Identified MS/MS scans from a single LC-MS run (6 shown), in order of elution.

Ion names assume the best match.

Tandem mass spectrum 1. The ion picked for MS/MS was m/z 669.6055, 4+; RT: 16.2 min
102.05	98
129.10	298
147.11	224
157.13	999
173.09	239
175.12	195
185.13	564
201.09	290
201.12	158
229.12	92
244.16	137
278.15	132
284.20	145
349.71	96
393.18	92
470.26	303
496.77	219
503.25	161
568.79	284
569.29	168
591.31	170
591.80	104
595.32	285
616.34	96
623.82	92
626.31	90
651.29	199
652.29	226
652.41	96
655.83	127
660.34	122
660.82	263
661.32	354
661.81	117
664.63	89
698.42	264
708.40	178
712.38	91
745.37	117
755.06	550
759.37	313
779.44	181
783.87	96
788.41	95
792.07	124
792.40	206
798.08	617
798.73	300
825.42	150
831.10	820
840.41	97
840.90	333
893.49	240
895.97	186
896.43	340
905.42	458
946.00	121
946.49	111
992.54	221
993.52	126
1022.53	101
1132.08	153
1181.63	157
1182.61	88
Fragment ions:
147.11 → y1 +K
698.42 → y7
349.71 → y7++
1181.63 → y12
591.31 → y12++
788.41 → y15++ +HEK
895.97 → y17++ +SK
712.38 → y20+++ +NMV
1132.08 → y22++ +GA
755.06 → y22+++
798.08 → y23+++ +E
831.10 → y24+++ +V
185.13 → b2 +AI
284.20 → b3 +V
470.26 → b5 +EG
129.10 → y1-H2O
157.13 → a2
102.05 → E immonium
Candidate: AIVEGANMVSKHEKPSANNPQGGIVK (confidence 0.90)
Modifications: none; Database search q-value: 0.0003

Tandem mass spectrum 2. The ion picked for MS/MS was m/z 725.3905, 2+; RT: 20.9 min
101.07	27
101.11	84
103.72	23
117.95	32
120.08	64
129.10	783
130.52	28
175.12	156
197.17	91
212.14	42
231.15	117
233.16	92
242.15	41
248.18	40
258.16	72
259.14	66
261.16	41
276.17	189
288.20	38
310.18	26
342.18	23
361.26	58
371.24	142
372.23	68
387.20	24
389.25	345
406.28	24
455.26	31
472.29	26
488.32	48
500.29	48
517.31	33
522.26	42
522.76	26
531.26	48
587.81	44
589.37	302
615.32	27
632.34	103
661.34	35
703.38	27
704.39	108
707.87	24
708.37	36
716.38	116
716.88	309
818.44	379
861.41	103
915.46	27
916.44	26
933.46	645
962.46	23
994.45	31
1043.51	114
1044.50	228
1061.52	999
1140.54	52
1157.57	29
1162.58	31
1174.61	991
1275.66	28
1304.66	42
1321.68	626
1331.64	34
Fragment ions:
175.12 → y1 +R
288.20 → y2 +L
488.32 → y4 +VT
589.37 → y5 +T
704.39 → y6 +D
818.44 → y7 +N
933.46 → y8 +D
1174.61 → y10 +IQ
587.81 → y10++
1321.68 → y11 +F
661.34 → y11++
276.17 → b2 +KF
389.25 → b3 +I
517.31 → b4 +Q
632.34 → b5 +D
861.41 → b7 +ND
962.46 → b8 +T
1061.52 → b9 +V
531.26 → b9++
1162.58 → b10 +T
1275.66 → b11 +L
915.46 → y8-H2O
916.44 → y8-NH3
1157.57 → y10-NH3
1304.66 → y11-NH3
258.16 → b2-H2O
259.14 → b2-NH3
371.24 → b3-H2O
372.23 → b3-NH3
500.29 → b4-NH3
615.32 → b5-NH3
1043.51 → b9-H2O
1044.50 → b9-NH3
522.26 → b9-H2O++
522.76 → b9-NH3++
101.11 → a1
248.18 → a2
361.26 → a3
716.38 → precursor-H2O++
716.88 → precursor-NH3++
233.16 → int(FI-CO)
242.15 → int(IQ)
261.16 → int(FI)
101.07 → Q immonium
120.08 → F immonium
Candidate: KFIQDNDTVTLR (confidence 0.99)
Modifications: none; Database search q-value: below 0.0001

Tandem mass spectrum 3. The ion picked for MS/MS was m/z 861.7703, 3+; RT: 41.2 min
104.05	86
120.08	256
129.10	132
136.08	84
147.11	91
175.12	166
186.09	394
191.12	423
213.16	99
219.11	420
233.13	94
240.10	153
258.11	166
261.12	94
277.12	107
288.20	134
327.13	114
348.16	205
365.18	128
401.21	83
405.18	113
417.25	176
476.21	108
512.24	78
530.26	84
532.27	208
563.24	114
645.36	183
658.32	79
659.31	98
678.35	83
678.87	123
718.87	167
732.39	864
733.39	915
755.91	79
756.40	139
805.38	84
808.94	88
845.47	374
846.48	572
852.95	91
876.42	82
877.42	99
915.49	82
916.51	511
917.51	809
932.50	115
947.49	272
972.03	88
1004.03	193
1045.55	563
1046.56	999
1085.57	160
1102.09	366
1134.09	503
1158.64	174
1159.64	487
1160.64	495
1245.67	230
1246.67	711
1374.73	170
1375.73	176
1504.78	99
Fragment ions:
175.12 → y1 +R
288.20 → y2 +I
947.49 → y16++
1004.03 → y17++ +I
1085.57 → y18++ +Y
1134.09 → y19++ +P
756.40 → y19+++
186.09 → b2 +AN
1160.64 → y11-CH4SO
915.49 → y16-CH4SO++
972.03 → y17-CH4SO++
1102.09 → y19-CH4SO++
476.21 → int(M(ox)LTN)
104.05 → M immonium
120.08 → F immonium
136.08 → Y immonium
Candidate: ANMPYITERWPGGM(ox)LTNFVTIR (confidence 0.90)
Modifications: oxidation on M14; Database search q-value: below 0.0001

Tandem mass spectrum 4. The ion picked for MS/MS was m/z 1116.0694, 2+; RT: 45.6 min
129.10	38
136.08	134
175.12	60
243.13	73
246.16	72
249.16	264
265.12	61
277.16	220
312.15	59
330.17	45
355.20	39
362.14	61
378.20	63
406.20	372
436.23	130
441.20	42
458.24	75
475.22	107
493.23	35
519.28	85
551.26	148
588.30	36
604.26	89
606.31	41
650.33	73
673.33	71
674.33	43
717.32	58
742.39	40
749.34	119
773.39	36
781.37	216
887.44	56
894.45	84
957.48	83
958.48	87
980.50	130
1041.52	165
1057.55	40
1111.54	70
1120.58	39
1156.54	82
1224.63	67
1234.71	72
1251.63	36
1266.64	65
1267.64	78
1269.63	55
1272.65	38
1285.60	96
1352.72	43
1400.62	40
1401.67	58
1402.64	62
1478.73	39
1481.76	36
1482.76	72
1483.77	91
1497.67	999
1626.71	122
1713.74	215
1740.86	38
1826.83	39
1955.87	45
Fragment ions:
175.12 → y1 +R
980.50 → y8
1111.54 → y9 +M
1224.63 → y10 +L
1352.72 → y11 +K
1740.86 → y15
265.12 → b2 +TY
378.20 → b3 +L
606.31 → b5 +LD
1120.58 → b10
1251.63 → b11 +M
588.30 → b5-H2O
1478.73 → b13-NH3
136.08 → Y immonium
Candidate: TYLLDASDKLMPFGMLPYR (confidence 0.90)
Modifications: none; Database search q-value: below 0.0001
Probably co-isolated: YIELSEPDEDFIMVDFNR/2 at m/z 1116.51, with b2 277.16, b3 406.20, y3 436.23, b4 519.28, y4 551.26, y5 650.33, y6 781.37, y7 894.45, y8 1041.52, y9 1156.54, y10 1285.60, y11 1400.62, y12 1497.67, y13 1626.71, y14 1713.74, y15 1826.83, y16 1955.87

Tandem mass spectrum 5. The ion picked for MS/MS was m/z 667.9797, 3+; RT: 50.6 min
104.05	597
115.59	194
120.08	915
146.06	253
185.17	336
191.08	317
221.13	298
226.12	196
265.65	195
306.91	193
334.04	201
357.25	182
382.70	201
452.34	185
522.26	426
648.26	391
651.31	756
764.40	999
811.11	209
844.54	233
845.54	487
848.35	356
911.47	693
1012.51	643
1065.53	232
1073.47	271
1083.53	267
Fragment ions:
522.26 → y4
651.31 → y5 +E
764.40 → y6 +I
382.70 → y6++
911.47 → y7 +F
1012.51 → y8 +T
1083.53 → y9 +A
648.26 → b7
848.35 → b9 +AE
1065.53 → y9-H2O
1073.47 → b12-H2O
191.08 → a2
104.05 → M immonium
120.08 → F immonium
Candidate: MSGSDGIAEAATFIENNFK (confidence 0.90)
Modifications: none; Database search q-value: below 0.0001

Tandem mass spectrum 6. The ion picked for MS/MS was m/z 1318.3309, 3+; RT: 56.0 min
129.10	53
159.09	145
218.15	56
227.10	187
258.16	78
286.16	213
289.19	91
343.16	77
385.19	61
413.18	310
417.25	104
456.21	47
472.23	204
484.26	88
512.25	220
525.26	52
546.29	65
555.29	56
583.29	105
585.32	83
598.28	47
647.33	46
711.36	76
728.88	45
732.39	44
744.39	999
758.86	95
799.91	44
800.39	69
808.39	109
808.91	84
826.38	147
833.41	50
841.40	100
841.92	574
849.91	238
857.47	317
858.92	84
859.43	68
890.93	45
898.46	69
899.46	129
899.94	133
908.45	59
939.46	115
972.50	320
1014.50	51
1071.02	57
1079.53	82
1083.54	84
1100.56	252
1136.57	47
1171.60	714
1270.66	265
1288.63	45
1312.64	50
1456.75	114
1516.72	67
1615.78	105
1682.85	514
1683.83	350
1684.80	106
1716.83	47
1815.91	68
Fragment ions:
218.15 → y2 +AK
289.19 → y3 +A
417.25 → y4 +Q
546.29 → y5 +E
647.33 → y6 +T
744.39 → y7 +P
857.47 → y8 +L
972.50 → y9 +D
1100.56 → y10 +Q
1171.60 → y11 +A
1270.66 → y12 +V
1456.75 → y13 +W
728.88 → y13++
1682.85 → y15 +PE
841.92 → y15++
898.46 → y16++ +L
286.16 → b2 +VW
472.23 → b3 +W
585.32 → b4 +L
732.39 → b5 +F
1288.63 → b10
1516.72 → b12 +NN
758.86 → b12++
1615.78 → b13 +V
808.39 → b13++
1716.83 → b14 +T
858.92 → b14++
1815.91 → b15 +V
908.45 → b15++
1079.53 → b19++
129.10 → y1-H2O
1083.54 → y10-NH3
833.41 → y15-NH3++
849.91 → b14-H2O++
899.46 → b15-H2O++
899.94 → b15-NH3++
1071.02 → b19-NH3++
258.16 → a2
1312.64 → precursor-NH3+++
227.10 → int(PE)
343.16 → int(LDGG)
413.18 → int(PEW)
512.25 → int(PEWV)
583.29 → int(PEWVA)
598.28 → int(PTEQAA)
159.09 → W immonium
Candidate: VWWLFNTFGHNNVTVLDGGLPEWVAQDLPTEQAAK (confidence 0.99)
Modifications: none; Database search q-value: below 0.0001

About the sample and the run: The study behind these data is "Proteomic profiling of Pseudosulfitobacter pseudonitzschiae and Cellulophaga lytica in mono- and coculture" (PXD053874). The study covers Cellulophaga lytica and Pseudosulfitobacter pseudonitzschiae. The study examines how coculture on agar affects the proteomes of the marine bacteria Pseudosulfitobacter pseudonitzschiae SW and Cellulophaga lytica PlyA2, which interact through microbial hitchhiking. Monocultures of each strain and cocultures were grown on rich marine agar, with four biological replicate plates per condition, and analysed by label-free shotgun proteomics. Sample conditions: material: cells from agar colonies; medium: RMAR agar (1.2% agar). Digestion: trypsin. For these measurements the instrument was Orbitrap Exploris 480 and fragmentation was done by HCD.